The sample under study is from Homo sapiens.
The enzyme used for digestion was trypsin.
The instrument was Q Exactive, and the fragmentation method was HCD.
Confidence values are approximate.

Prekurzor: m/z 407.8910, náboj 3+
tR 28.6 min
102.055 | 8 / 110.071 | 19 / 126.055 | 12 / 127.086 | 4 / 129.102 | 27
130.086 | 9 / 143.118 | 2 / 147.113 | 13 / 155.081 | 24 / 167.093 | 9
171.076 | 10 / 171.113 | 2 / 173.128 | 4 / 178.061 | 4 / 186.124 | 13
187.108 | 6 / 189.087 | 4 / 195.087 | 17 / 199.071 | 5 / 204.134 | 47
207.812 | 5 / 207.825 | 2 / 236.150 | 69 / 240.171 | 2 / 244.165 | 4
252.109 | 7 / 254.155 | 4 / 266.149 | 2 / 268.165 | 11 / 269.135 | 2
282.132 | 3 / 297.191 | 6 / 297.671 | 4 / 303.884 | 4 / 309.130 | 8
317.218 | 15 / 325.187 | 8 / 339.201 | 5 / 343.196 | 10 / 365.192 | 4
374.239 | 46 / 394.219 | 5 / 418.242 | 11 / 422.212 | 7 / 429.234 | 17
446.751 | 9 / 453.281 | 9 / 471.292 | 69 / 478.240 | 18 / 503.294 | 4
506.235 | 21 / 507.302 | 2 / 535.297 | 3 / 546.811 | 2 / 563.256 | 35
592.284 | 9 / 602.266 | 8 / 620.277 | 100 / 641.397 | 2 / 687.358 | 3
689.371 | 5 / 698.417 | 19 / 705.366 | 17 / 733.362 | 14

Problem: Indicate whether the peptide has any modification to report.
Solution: Negative.

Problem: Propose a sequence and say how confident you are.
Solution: ESLGHGGLPGLGK
Match confidence: very high, 99%
Alternatives: nothing close

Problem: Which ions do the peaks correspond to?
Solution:
* 147.113 = y1
* 204.134 = y2
* 317.218 = y3
* 374.239 = y4
* 471.292 = y5
* 236.150 = y5²⁺
* 641.397 = y7
* 698.417 = y8
* 418.242 = y9²⁺
* 446.751 = y10²⁺
* 503.294 = y11²⁺
* 546.811 = y12²⁺
* 129.102 = y1-H2O
* 130.086 = y1-NH3
* 186.124 = y2-H2O
* 187.108 = y2-NH3
* 199.071 = b2-H2O
* 506.235 = b5-H2O
* 563.256 = b6-H2O
* 282.132 = b6-H2O²⁺
* 620.277 = b7-H2O
* 733.362 = b8-H2O
* 102.055 = a1
* 189.087 = a2
* 127.086 = int(PG-CO)
* 143.118 = int(LG-CO)
* 155.081 = int(PG)
* 167.093 = int(GH-CO)
* 171.113 = int(LG)
* 195.087 = int(GH)
* 252.109 = int(GHG)
* 268.165 = int(GLP)
* 309.130 = int(GHGG)
* 325.187 = int(GGLP)
* 365.192 = int(LGHG)
* 110.071 = immonium H